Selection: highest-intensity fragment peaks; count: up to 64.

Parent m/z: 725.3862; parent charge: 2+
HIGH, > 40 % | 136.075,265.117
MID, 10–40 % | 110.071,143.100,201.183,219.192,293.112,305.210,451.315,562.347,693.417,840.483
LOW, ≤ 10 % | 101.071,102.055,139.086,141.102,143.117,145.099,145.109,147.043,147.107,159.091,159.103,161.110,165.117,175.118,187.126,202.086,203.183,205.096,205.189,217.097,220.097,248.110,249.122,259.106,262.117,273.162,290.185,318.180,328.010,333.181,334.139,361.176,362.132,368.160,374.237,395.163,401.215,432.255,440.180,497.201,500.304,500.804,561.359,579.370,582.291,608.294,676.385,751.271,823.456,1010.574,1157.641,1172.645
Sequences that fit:
#1 YEFGIFNQK[iTRAQ8plex] (0.99)
Modified residues: an iTRAQ 8-plex tag on K9 | Molecular formula: C62[13C]7H100N15[15N]O18 | Monoisotopic mass: 1448.7607 Da | Matched intensity: 61% | Bond coverage: 7 of 8 | Source protein: Glycogen phosphorylase, muscle form (PYGM, P00489) | Location: 162-170 | Organism: Oryctolagus cuniculus | Neutral mass: 1448.758 Da
What each peak is: 136.075 is Y immonium | 265.117 is a2 | 293.112 is b2 | 451.315 is y1 | 840.483 is y4 | 693.417 is y3 | 305.210 is whole tag | 562.347 is y2-NH3 | 205.096 is FG internal | 318.180 is FGI internal | 262.117 is FN internal | 579.370 is y2 | 1157.641 is y7 | 1010.574 is y6 | 334.139 is EFG internal | 440.180 is b3 | 497.201 is b4 | 561.359 is y2-H2O | 676.385 is y3-NH3 | 102.055 is E immonium | 823.456 is y4-NH3 | 101.071 is Q immonium

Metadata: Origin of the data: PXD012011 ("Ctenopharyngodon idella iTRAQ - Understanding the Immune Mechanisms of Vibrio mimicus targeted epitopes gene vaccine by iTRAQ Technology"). Sampled organism(s): Ctenopharyngodon idella. The peptides come from proteins digested with trypsin. Instrument = Q Exactive.